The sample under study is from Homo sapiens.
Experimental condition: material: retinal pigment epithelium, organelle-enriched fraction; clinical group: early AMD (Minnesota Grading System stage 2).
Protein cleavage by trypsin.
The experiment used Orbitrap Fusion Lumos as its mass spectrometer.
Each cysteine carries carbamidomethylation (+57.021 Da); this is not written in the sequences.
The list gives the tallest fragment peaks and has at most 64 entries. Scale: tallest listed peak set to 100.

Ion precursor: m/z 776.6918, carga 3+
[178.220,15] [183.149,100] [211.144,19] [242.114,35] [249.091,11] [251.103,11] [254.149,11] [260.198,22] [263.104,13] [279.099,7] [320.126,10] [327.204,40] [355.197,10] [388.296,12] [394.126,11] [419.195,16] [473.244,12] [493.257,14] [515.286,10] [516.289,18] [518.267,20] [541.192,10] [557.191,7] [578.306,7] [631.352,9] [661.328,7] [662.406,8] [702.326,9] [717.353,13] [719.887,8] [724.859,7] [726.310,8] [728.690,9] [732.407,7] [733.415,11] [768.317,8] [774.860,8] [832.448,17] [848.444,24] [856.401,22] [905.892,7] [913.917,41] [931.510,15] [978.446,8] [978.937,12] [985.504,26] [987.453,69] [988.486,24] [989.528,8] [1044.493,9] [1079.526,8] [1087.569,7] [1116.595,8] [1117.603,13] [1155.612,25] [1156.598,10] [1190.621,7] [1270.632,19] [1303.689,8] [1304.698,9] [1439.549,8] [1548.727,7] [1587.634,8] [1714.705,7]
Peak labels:
260.198	y2 +IK
388.296	y3 +K
733.415	y6 +TED
848.444	y7 +D
985.504	y8 +H
493.257	y8++
1155.612	y10 +GL
578.306	y10++
1270.632	y11 +D
717.353	y12++ +Y
1548.727	y13 +D
774.860	y13++
856.401	y14++ +Y
913.917	y15++ +D
987.453	y16++ +F
242.114	b3 +SGP
355.197	b4 +I
978.446	y16-H2O++
978.937	y16-NH3++
327.204	a4
394.126	int DYD
473.244	int PIFD
557.191	int DYDY
Peptide: SGPIFDYDYDGLHDTEDKIK
Estimated confidence: firm, 99%
Modified residues: none; Chemical formula: C104H150N24O37; Theoretical neutral mass: 2327.0594 Da; Precursor error: -2.5 ppm; Share of listed intensity explained: 47%; Bonds covered: 13 of 19; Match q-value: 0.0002; Protein match: Autotaxin (ENPP2, Q13822); Protein positions: 735-754; Species: Homo sapiens; Order taken from the database: S1-P3, G11-L12, T15-D17, I19-K20